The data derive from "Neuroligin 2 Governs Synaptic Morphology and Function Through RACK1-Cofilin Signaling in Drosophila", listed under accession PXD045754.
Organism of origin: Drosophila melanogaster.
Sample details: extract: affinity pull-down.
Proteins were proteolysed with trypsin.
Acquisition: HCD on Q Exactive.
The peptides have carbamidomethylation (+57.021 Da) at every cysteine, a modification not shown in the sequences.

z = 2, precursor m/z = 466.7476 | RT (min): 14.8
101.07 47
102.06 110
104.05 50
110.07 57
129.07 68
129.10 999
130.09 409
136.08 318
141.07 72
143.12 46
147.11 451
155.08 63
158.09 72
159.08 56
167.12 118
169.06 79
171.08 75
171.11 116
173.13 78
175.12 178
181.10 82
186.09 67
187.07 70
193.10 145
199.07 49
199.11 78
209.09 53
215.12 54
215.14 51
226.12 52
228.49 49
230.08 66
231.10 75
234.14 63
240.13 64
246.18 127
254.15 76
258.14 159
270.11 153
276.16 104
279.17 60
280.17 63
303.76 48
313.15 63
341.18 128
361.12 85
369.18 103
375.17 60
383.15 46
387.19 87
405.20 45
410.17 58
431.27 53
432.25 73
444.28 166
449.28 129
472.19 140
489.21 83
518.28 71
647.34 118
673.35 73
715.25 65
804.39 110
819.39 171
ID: KMDNPTVK (99%)
Calculated monoisotopic mass: 931.4797 Da | Precursor error: +1.0 ppm | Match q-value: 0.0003 | From protein: Glycerol-3-phosphate dehydrogenase (Gpo1, Q7K569) | Position in protein: 292-299 | Taxon: Drosophila melanogaster | Precursor neutral mass: 931.481 Da | Order taken from the database: P5-T6
What each peak is: 147.11 y1, 246.18 y2, 444.28 y4, 673.35 y6, 804.39 y7, 375.17 b3, 489.21 b4, 129.10 y1-H2O, 130.09 y1-NH3, 472.19 b4-NH3, 313.15 internal-NPT, 361.12 internal-MDN, 104.05 immonium M